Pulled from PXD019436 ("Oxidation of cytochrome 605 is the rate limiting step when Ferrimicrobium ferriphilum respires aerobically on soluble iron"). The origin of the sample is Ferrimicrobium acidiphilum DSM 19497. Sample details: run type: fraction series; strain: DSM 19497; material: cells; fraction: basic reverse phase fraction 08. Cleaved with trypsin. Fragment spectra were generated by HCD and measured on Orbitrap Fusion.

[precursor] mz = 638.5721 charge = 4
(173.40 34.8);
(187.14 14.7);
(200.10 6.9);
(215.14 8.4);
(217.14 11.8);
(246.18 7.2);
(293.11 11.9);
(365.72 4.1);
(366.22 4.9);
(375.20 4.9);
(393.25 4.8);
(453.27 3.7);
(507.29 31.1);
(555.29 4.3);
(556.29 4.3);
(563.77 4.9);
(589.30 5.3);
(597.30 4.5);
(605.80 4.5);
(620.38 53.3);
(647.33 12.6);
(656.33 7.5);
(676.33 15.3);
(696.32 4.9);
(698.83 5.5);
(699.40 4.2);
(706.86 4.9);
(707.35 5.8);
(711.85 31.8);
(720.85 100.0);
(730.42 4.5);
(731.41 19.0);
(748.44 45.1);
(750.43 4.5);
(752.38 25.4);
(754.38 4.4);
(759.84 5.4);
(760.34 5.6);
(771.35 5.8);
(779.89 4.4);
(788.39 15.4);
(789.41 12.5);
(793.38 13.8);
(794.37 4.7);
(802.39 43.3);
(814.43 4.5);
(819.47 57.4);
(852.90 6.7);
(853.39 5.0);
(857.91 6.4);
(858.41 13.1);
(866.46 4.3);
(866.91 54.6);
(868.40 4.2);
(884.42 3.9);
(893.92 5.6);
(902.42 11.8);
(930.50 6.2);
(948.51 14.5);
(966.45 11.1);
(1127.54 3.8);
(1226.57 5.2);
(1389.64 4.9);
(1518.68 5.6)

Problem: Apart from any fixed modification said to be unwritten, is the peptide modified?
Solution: No modification to report.

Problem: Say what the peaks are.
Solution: 246.18 -> y(2) +VK, 393.25 -> y(3) +F, 507.29 -> y(4) +N, 620.38 -> y(5) +I, 748.44 -> y(6) +Q, 819.47 -> y(7) +A, 948.51 -> y(8) +E, 556.29 -> y(9)^2 +Y, 215.14 -> b(2) +TL, 699.40 -> b(7), 814.43 -> b(8) +D, 555.29 -> b(11)^2 +GHT, 605.80 -> b(12)^2 +T, 656.33 -> b(13)^2 +T, 720.85 -> b(14)^2 +E, 802.39 -> b(15)^2 +Y, 866.91 -> b(16)^2 +E, 902.42 -> b(17)^2 +A, 966.45 -> b(18)^2 +Q, 731.41 -> y(6)-17, 930.50 -> y(8)-18, 647.33 -> b(13)-18^2, 711.85 -> b(14)-18^2, 793.38 -> b(15)-18^2, 857.91 -> b(16)-18^2, 893.92 -> b(17)-17^2, 187.14 -> a(2), 200.10 -> internal AQ, 293.11 -> internal EY, 375.20 -> internal INF, 858.41 -> b(16)-18^2 isotope

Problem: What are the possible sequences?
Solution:
- TLGKDAIDGHTTTEYEAQINFVK - 0.99

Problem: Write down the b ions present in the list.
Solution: b2, b7, b8, b11, b12, b13, b14, b15, b16, b17 and b18.